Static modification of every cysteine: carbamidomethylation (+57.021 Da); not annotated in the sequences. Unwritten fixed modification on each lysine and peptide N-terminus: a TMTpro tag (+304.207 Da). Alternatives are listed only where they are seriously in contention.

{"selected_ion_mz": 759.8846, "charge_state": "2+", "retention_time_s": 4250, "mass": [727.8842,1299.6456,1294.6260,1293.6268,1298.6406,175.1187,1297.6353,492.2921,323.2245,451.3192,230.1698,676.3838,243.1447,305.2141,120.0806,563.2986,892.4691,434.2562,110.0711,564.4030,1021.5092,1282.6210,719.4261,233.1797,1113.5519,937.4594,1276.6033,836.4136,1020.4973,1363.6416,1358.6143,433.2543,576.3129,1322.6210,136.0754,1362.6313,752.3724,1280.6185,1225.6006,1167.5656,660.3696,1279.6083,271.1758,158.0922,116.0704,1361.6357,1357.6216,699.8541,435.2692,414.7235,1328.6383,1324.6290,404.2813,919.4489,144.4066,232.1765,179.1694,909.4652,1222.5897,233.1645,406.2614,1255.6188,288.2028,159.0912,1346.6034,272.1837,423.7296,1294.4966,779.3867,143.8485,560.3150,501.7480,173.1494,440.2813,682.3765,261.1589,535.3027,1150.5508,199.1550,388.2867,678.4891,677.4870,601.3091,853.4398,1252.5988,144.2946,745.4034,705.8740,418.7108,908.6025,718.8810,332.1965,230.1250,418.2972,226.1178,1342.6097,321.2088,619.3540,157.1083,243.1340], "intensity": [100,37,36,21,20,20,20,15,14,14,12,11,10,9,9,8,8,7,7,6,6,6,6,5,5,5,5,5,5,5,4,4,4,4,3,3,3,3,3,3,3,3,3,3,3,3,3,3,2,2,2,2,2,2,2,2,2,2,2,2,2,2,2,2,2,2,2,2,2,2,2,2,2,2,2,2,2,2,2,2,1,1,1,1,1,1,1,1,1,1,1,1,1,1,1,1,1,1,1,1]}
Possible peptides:
  EELCTM(+15.99)FIR (strong, 90%)
Elemental formula: C59[13C]7H108N14[15N]2O20S2; Calculated monoisotopic mass: 1517.7543 Da; Error: +0.2 ppm; Protein: Apolipoprotein B-100 (APOB, P04114); Species: Homo sapiens
Ions assigned:
immonium F	120.0806
y1-H2O	157.1083
y1-NH3	158.0922
y1	175.1187
y2-NH3	271.1758
y2	288.2028
tag ion	305.2141
a1	406.2614
b1	434.2562
y3	435.2692
a2	535.3027
b2	563.2986
y5-CH4SO	619.3540
b3	676.3838
parent-CH4SO++	727.8842
y6-CH4SO	779.3867
b4	836.4136
y7-CH4SO	892.4691
a5	909.4652
b5-H2O	919.4489
b5	937.4594
b6-CH4SO	1020.4973
y8-CH4SO	1021.5092
b7-CH4SO	1167.5656

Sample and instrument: Taxon: Homo sapiens. Digested with trypsin. Note that the data were acquired on Orbitrap Exploris 480 with HCD fragmentation.